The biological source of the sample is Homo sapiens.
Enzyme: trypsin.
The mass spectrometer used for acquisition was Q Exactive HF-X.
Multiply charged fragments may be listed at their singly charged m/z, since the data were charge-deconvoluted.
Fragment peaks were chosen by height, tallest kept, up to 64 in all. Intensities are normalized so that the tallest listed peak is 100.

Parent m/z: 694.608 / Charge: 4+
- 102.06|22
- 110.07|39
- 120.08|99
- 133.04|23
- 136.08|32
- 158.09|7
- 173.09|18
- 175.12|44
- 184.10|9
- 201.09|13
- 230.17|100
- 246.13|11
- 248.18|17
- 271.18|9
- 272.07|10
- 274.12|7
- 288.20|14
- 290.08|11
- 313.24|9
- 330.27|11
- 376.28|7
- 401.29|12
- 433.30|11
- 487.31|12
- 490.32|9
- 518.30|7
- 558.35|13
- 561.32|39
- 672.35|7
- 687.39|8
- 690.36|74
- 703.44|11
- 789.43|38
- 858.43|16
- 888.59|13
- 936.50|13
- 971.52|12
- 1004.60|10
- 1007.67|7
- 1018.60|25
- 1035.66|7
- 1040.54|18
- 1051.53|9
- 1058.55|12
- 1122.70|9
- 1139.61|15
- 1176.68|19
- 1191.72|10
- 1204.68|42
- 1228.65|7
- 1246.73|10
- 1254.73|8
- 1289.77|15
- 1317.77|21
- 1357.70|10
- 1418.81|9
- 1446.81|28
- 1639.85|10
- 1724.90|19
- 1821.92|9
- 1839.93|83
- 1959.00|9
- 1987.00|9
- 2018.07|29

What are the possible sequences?
AEK[TMT6plex]EC[Carbamidomethyl]K[TMT6plex]IEYDDFVEC[Carbamidomethyl]LLR
Confidence: confident

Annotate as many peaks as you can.
| m/z | ion |
|---|---|
| 230.17 | whole tag |
| 120.08 | Imm-F |
| 1839.93 | b11 |
| 690.36 | y5 |
| 175.12 | y1 |
| 1204.68 | b6 |
| 561.32 | y4 |
| 789.43 | y6 |
| 136.08 | Imm-Y |
| 1446.81 | b8 |
| 133.04 | Imm-C(cam) |
| 102.06 | Imm-E |
| 1317.77 | b7 |
| 1176.68 | a6 |
| 1724.90 | b10 |
| 173.09 | a2 |
| 1289.77 | a7 |
| 288.20 | y2 |
| 936.50 | y7 |
| 558.35 | b3 |
| 201.09 | b2 |
| 401.29 | y3 |
| 487.31 | internal EK[TMT6plex] |
| 246.13 | internal C[Carbamidomethyl]L-CO |
| 290.08 | internal EC[Carbamidomethyl] |
| 1004.60 | internal K[TMT6plex]EC[Carbamidomethyl]K[TMT6plex] |
| 272.07 | internal EC[Carbamidomethyl]-H2O |
| 1418.81 | a8 |
| 271.18 | y2-NH3 |
| 1051.53 | y8 |
| 1821.92 | b11-H2O |
| 1959.00 | a12 |
| 1987.00 | b12 |
| 687.39 | b4 |
| 274.12 | internal C[Carbamidomethyl]L |
| 158.09 | y1-NH3 |
| 672.35 | y5-H2O |
| 518.30 | internal C[Carbamidomethyl]K[TMT6plex] |

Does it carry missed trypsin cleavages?
2 skipped, after K3 and K6.

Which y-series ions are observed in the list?
y1, y2, y3, y4, y5, y6, y7 and y8.